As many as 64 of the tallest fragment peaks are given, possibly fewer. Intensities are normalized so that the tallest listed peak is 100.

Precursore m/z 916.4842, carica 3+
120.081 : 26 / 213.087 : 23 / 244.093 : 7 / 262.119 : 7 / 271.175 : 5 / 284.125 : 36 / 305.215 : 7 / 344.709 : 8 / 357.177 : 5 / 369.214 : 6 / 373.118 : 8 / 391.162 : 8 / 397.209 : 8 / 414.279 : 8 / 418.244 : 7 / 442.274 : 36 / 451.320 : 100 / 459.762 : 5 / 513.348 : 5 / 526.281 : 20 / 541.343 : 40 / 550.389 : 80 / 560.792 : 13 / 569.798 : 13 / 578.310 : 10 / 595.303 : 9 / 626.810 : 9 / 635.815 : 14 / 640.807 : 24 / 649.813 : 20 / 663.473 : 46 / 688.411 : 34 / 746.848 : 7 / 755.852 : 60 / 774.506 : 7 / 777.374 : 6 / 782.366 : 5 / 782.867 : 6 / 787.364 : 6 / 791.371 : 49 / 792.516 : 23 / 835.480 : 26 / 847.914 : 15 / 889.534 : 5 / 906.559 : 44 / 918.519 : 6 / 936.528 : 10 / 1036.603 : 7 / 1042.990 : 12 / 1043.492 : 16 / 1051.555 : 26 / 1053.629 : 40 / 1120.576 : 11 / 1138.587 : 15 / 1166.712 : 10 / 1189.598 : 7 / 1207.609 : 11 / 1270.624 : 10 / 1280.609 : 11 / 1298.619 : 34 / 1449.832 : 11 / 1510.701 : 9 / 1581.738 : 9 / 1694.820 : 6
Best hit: (tmtpro)-HVFFTDSC(cam)PDALFNELVK(tmtpro) [99%]
Modifications: a TMTpro tag on the N-terminus, carbamidomethylation on C8 and a TMTpro tag on K18
Precursor error: +0.8 ppm
Explained intensity: 93%
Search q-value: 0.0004
From protein: Syntaxin-binding protein 1 (Stxbp1, O08599)
Residues: 103-120
Organism: Mus musculus
Observed mass: 2746.431 Da
Residues the ladder does not order: P9-D10
Peak assignments: imm(F) 120.081; int. PD 213.087; int. NE 244.093; int. FN 262.119; b_2++ 271.175; int. PDA 284.125; whole tag 305.215; b_3++ 344.709; int. NEL 357.177; int. C(cam)PD 373.118; int. FNE 391.162; int. PDAL 397.209; a_1 414.279; b_4++ 418.244; b_1 442.274; y_1 451.320; b_5-H2O++ 459.762; a_2 513.348; b_6++ 526.281; b_2 541.343; y_2 550.389; b_7-H2O++ 560.792; b_7++ 569.798; b_8-H2O++ 640.807; b_8++ 649.813; y_3 663.473; b_3 688.411; b_10-H2O++ 746.848; b_10++ 755.852; y_4-H2O 774.506; b_11-H2O++ 782.366; b_11-H2O++ iso1 782.867; b_11++ 791.371; y_4 792.516; b_4 835.480; b_12++ 847.914; y_5-NH3 889.534; y_5 906.559; b_5-H2O 918.519; b_5 936.528; y_6-NH3 1036.603; b_15++ 1042.990; b_15++ iso1 1043.492; b_6 1051.555; y_6 1053.629; b_7-H2O 1120.576; b_7 1138.587; y_7 1166.712; a_8 1270.624; b_8-H2O 1280.609; b_8 1298.619; y_10 1449.832; b_10 1510.701; b_11 1581.738; b_12 1694.820

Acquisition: The specimen is from Mus musculus. Sample details: extract: streptavidin-enriched biotinylated proteins; fraction: fraction 9. Proteolysis: trypsin. Tandem mass spectra were obtained by HCD.